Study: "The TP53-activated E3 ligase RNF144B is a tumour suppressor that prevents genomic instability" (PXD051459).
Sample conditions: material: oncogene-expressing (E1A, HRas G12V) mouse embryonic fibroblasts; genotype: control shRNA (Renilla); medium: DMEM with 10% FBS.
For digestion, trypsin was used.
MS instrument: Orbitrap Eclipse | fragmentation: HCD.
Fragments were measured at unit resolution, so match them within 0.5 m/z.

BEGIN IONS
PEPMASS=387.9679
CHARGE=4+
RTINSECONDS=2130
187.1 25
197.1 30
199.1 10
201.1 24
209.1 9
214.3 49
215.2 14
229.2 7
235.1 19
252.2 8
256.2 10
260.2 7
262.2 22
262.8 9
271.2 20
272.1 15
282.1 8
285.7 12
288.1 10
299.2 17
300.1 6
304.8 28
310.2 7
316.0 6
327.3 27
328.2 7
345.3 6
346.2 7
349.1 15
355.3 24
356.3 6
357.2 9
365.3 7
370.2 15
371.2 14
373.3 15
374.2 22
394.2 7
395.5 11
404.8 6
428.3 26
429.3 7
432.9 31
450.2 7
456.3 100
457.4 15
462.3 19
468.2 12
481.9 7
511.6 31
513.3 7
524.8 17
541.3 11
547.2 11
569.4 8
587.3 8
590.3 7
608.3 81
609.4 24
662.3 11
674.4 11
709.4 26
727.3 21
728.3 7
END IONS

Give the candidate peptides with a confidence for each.
GRIELGDVTPHNIK
Probability correct: 99%

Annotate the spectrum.
260.2 y2, 374.2 y3, 608.3 y5, 709.4 y6, 404.8 y7^2+, 214.3 b2, 327.3 b3, 456.3 b4, 569.4 b5, 357.2 y3-NH3, 590.3 y5-H2O, 197.1 b2-NH3, 310.2 b3-NH3, 299.2 a3, 462.3 y8^2+ or b9-H2O^2+, 511.6 y4 or b10-NH3^2+, 457.4 b4 13C, 609.4 y5 13C

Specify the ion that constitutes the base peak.
mz=456.3; ion=b4; description=the first 4 residues (GRIE), charge 1+

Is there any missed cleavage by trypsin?
1 found, after R2.

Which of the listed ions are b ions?
b2, b3, b4 and b5.

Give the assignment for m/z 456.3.
The ion at m/z 456.3 is b4, corresponding to the first 4 residues (GRIE), charge 1+.